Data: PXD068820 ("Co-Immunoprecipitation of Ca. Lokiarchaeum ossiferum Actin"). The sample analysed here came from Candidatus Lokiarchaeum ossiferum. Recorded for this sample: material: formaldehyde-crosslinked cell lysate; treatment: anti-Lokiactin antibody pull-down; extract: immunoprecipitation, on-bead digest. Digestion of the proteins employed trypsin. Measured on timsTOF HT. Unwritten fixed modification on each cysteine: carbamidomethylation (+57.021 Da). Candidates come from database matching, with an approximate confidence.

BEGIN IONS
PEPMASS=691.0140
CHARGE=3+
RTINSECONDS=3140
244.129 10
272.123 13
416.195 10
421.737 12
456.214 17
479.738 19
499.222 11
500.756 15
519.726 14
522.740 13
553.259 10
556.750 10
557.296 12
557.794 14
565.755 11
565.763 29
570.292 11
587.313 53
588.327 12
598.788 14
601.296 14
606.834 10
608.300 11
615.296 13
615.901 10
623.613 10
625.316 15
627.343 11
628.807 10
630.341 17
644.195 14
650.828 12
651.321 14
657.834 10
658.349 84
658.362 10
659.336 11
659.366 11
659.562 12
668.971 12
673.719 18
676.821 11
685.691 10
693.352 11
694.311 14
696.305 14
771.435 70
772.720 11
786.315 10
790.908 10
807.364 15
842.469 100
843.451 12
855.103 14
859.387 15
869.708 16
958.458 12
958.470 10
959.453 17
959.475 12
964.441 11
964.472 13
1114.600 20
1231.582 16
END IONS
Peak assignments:
272.12 → internal VN(+0.98)G
421.74 → y8++
479.74 → b8++
556.75 → b10-H2O++
557.30 → y11++
557.79 → y11++ isotope
565.76 → b10++
570.29 → y5-NH3
587.31 → y5
606.83 → y12++
615.30 → b11++
658.35 → y6
694.31 → b6-H2O
771.44 → y7
842.47 → y8
859.39 → b7
958.46 → b8
Proposed sequence: LGHMWSFVN(+0.98)GVALANPTQK 0.85
Modified residues: deamidation on N9; Share of listed intensity explained: 44%; Bond coverage: 7 of 18; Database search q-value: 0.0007; From protein: 1-deoxy-D-xylulose-5-phosphate synthase (NEF87_004248, A0ABY6HWR4); Taxon: Candidatus Lokiarchaeum; Order taken from the database: L1-F7, N9-G10, N15-K19